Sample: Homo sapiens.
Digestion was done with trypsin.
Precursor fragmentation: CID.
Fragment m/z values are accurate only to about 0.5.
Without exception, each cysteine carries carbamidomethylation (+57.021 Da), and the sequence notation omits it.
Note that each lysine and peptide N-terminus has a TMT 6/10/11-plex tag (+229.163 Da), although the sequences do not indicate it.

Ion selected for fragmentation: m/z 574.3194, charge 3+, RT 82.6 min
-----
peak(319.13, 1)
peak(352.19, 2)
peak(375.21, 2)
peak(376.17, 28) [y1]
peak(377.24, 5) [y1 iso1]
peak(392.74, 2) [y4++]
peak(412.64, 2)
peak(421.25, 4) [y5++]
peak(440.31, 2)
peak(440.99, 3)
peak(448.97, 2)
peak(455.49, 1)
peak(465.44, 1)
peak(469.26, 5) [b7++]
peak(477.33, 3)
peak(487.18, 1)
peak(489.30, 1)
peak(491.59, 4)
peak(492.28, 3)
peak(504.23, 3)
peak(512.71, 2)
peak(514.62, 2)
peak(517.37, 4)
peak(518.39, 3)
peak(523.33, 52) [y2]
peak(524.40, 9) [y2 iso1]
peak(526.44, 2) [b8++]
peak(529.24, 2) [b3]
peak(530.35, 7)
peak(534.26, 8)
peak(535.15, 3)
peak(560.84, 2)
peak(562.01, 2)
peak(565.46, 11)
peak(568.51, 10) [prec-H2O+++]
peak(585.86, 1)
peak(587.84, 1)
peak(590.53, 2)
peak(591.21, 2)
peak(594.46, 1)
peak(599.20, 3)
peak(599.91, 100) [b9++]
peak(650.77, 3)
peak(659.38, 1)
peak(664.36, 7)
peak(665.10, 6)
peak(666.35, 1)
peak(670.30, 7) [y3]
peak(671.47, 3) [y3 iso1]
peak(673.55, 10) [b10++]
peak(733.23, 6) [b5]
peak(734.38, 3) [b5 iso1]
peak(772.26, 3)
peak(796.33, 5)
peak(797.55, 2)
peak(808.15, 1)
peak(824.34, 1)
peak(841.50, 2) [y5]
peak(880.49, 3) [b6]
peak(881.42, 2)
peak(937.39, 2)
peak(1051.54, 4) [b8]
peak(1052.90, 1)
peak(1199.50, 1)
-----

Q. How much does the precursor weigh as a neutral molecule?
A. 1719.936 Da, from (m/z − 1.00728) × 3.

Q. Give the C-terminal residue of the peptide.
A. Lysine (K)

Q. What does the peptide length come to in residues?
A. It contains 11 residues.

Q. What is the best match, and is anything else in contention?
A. IADFGFGNFFK (confident)

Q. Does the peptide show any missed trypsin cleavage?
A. Zero.

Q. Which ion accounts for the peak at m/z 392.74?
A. The ion y4++ gives the peak at m/z 392.74; it corresponds to the last 4 residues (NFFK), charge 2+.

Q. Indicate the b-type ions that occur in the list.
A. b3, b5, b6, b7, b8, b9 and b10.

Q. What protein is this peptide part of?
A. Serine/threonine-protein kinase SIK2 (SIK2, Q9H0K1), residues 158 to 168.